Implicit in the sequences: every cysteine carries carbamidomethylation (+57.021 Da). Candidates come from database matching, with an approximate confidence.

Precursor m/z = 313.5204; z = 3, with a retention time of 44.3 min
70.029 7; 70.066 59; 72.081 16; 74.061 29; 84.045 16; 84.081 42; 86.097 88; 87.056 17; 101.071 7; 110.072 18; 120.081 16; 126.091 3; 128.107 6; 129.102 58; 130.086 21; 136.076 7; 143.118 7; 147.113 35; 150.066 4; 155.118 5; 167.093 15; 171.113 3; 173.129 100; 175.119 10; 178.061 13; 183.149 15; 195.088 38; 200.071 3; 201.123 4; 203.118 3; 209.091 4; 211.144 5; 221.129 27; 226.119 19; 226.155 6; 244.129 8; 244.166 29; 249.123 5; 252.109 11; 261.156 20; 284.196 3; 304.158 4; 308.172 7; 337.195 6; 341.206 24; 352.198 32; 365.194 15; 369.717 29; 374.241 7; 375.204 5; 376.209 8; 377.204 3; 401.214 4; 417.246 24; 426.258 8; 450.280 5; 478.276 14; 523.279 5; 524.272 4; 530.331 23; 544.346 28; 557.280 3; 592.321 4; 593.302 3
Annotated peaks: 147.113 y1; 74.061 y1(2+); 261.156 y2; 374.241 y3; 244.166 y4(2+); 544.346 y5; 341.206 y6(2+); 369.717 y7(2+); 426.258 y8(2+); 201.123 b2; 129.102 y1-H2O; 130.086 y1-NH3; 244.129 y2-NH3; 173.129 a2; 143.118 int. LG-CO; 167.093 int. GH-CO; 171.113 int. LG; 195.088 int. GH; 252.109 int. GHG; 284.196 int. GLI; 308.172 int. LGH; 365.194 int. LGHG; 84.081 imm. K-NH3; 86.097 imm. L/I; 87.056 imm. N; 110.072 imm. H
Proposed sequence: SLGHGLINK - 99%
Mods: none
Formula: C41H71N13O12
Precursor error: +5.2 ppm
Bonds covered: 8 of 8
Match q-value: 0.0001

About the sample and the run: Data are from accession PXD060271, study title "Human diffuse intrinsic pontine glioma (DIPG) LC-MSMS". Taxonomy: Homo sapiens. The sample: material: cells; extract: anti-Flag immunoprecipitation. The peptides result from digestion with trypsin. Instrument = Q Exactive HF; fragmentation = HCD.